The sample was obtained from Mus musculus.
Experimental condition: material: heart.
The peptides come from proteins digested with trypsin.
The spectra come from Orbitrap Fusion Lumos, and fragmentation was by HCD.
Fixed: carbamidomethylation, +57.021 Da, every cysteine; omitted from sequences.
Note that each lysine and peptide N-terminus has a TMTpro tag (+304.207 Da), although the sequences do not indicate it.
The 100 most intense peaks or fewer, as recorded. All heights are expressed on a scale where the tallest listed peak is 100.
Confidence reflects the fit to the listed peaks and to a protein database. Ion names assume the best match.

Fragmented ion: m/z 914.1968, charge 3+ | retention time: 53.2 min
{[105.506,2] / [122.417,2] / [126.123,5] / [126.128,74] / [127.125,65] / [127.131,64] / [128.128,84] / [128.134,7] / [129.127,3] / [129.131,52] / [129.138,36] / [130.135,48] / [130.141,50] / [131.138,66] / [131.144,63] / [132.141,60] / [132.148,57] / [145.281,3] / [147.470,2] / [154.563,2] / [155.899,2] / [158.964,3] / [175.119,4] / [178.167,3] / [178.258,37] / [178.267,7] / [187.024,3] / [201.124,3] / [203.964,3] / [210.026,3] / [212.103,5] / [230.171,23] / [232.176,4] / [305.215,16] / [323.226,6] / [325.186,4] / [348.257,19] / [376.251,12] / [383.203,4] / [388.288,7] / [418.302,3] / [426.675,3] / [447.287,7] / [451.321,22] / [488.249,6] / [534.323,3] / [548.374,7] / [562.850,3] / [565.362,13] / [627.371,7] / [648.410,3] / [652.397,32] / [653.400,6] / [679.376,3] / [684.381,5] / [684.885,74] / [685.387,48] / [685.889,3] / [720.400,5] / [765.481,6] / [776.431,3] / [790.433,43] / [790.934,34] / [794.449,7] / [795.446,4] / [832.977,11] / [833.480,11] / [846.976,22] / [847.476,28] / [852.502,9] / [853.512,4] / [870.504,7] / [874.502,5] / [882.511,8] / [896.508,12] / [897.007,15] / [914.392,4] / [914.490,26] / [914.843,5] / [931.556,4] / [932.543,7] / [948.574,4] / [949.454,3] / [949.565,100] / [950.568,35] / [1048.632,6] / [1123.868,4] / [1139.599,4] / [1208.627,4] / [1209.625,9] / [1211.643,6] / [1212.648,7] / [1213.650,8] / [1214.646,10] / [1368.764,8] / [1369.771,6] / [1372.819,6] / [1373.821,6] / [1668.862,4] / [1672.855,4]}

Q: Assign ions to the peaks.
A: {"451.321": "y1", "565.362": "y2", "652.397": "y3", "765.481": "y4", "949.565": "y6", "1048.632": "y7", "1372.819": "y10", "376.251": "b1", "447.287": "b2", "534.323": "b3", "562.850": "b6++", "627.371": "b7++", "1368.764": "b8", "684.885": "b8++", "790.433": "b10++", "846.976": "b11++", "896.508": "b12++", "931.556": "y6-H2O", "932.543": "y6-NH3", "348.257": "a1", "201.124": "int. SI", "212.103": "int. PN", "325.186": "int. PNL", "305.215": "intact tag", "126.123": "reporter ion", "126.128": "reporter ion", "127.125": "reporter ion", "127.131": "reporter ion", "128.128": "reporter ion", "128.134": "reporter ion", "129.127": "reporter ion", "129.131": "reporter ion", "129.138": "reporter ion", "130.135": "reporter ion", "130.141": "reporter ion", "131.138": "reporter ion", "131.144": "reporter ion", "132.141": "reporter ion", "132.148": "reporter ion", "653.400": "y3 isotope", "685.387": "b8++ isotope", "685.889": "b8++ 2nd isotope", "790.934": "b10++ isotope", "847.476": "b11++ isotope", "897.007": "b12++ isotope", "950.568": "y6 isotope", "1369.771": "b8 isotope", "1373.821": "y10 isotope"}

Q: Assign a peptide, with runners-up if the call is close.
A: AASGTKEDPNLVPSISNK
Estimated probability: 0.99